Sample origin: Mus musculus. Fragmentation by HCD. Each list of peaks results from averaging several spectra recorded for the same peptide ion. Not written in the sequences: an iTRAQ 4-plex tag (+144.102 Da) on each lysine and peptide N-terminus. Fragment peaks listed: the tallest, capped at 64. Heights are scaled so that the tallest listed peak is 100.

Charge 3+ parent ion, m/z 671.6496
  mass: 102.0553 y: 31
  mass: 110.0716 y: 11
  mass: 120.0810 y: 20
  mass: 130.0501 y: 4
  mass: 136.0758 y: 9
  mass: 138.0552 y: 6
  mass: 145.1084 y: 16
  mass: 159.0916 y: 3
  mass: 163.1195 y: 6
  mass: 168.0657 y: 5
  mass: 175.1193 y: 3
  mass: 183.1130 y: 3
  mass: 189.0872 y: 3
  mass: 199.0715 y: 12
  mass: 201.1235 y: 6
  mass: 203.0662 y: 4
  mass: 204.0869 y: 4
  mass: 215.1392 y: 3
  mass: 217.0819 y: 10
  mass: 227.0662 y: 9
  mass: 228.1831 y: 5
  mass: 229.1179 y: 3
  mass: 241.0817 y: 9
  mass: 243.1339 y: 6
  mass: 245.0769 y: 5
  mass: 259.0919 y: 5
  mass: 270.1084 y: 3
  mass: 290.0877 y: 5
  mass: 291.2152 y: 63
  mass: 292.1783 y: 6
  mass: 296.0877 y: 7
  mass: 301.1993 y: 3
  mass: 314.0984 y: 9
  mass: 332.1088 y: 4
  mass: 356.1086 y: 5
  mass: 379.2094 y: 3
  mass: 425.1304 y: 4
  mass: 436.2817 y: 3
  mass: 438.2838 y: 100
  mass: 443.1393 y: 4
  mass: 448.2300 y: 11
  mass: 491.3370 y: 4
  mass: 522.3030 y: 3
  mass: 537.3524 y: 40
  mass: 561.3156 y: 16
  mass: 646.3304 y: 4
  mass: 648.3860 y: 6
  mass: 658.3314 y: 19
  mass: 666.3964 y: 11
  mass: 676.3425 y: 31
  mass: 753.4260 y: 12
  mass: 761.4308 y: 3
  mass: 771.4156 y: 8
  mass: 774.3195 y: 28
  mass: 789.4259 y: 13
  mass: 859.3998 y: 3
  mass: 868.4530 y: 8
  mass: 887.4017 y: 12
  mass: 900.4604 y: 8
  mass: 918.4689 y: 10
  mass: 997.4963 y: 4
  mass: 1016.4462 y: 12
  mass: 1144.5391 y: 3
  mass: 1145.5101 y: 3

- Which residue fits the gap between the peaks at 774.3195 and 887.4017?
  Subtraction gives 113.0822, which matches the residue mass of leucine or isoleucine (L/I) (113.0841).

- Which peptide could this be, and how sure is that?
  FSS[Phospho]LDLEEDSEVFK
How sure: very likely

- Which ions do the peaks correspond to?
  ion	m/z
y2	438.28
y1	291.22
y3	537.35
b5-H3PO4	676.34
Imm-E	102.06
b5	774.32
Imm-F	120.08
cleaved tag	145.11
b4-H3PO4	561.32
b6-H3PO4	789.43
b7	1016.45
b6	887.40
y5	753.43
int(SE-H2O)	199.07
b3-H3PO4	448.23
y4	666.40
int(SE)	217.08
b7-H3PO4	918.47
int(EDS-H2O)	314.10
int(EE-H2O)	241.08
int(ED-H2O)	227.07
y6	868.45
b1	292.18
y4-H2O	648.39
int(LE)	243.13
int(LD-CO)	201.12
int(EE)	259.09
int(ED)	245.08
int(DS)	203.07
int(EDS)	332.11
y7	997.50
b2	379.21
a6	859.40
int(SE-CO)	189.09
int(LD)	229.12
int(LE-CO)	215.14

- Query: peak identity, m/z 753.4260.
  That's y5 at m/z 753.4260, in other words the last 5 residues (SEVFK), charge 1+.

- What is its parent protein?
  PDZ and LIM domain protein 2 (Pdlim2, Q8R1G6), residues 208 to 221.

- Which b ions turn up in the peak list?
  b1, b2, b5, b6 and b7.

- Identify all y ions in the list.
  y1, y2, y3, y4, y5, y6 and y7.